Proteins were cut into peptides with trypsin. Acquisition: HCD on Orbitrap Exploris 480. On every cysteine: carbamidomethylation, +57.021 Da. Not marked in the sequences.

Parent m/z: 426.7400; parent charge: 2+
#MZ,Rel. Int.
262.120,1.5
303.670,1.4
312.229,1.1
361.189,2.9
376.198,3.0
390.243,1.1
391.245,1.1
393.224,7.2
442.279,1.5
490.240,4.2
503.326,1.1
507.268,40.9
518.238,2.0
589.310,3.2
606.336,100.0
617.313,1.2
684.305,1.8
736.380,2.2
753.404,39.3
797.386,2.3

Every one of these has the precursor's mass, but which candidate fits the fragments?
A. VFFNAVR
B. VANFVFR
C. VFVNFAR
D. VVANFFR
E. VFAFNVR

VFVNFAR, candidate C. Looking at matched b and y ions, we get 3 for A, 1 for B, 5 for C, 1 for D and 3 for E.

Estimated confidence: 99%
Fragment ions:
ion	m/z
int. NF	262.120
y5(2+)	303.670
int. FVN	361.189
y3-17	376.198
y3	393.224
y4-17	490.240
y4	507.268
b5-18	589.310
y5	606.336
y6-17	736.380
y6	753.404